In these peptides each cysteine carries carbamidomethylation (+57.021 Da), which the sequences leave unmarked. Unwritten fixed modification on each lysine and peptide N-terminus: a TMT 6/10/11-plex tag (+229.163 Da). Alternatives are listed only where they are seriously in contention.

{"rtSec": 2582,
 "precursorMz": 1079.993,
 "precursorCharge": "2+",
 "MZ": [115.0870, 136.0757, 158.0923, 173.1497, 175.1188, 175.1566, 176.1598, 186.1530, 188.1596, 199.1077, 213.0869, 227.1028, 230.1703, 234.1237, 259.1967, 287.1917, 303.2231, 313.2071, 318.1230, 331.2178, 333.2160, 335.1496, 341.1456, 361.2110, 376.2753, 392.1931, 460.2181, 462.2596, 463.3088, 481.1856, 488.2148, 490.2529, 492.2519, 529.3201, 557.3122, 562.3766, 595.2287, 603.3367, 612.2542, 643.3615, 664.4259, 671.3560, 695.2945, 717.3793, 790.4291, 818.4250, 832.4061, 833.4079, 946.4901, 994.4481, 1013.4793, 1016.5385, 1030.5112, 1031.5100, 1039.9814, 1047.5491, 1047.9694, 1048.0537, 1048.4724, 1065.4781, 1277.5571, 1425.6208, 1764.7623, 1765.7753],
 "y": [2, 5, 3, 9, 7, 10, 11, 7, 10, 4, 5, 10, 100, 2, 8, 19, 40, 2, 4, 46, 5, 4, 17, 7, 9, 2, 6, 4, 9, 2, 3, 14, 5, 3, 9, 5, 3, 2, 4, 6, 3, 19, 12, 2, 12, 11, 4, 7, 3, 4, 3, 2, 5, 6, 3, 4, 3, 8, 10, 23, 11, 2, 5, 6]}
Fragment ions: 175.12 y1, 335.15 y2, 612.25 y4, 331.22 b1, 557.31 b3, 671.36 b4, 818.43 b5, 1030.51 b7, 158.09 y1-17, 318.12 y2-17, 481.19 y3-17, 595.23 y4-17, 695.29 y5-64, 1065.48 y9-64, 1277.56 y11-64, 1764.76 y15-64, 1013.48 b7-17, 303.22 a1, 529.32 a3, 643.36 a4, 790.43 a5, 341.15 PEN internal, 488.21 PENF internal, 136.08 immonium Y, 230.17 cleaved tag, 1031.51 b7 iso1, 1765.78 y15-64 iso1
First choice: TPENFPDAGLEM[+15.9949]NYCR - 0.99
Modifications: oxidation on M12
Calculated monoisotopic mass: 2157.9662 Da
Explained intensity: 63%
Backbone bonds with an ion: 8 of 15
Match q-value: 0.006
Order taken from the database: P2-E3, P6-D7, A8-M12, N13-Y14

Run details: Biological source: Mus musculus. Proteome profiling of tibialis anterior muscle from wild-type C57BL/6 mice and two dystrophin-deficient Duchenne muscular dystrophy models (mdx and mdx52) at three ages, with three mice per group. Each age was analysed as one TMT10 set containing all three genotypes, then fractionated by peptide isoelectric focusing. Recorded for this sample: strain: C57BL/6 background; material: tibialis anterior muscle; health: mixed: healthy and Duchenne muscular dystrophy models; time: 80 weeks of age; multiplexed genotypes: wild type, mdx, mdx52 (3 mice each); fraction: IEF fraction 22. Digest: trypsin. Recorded with HCD fragmentation (instrument: Q Exactive).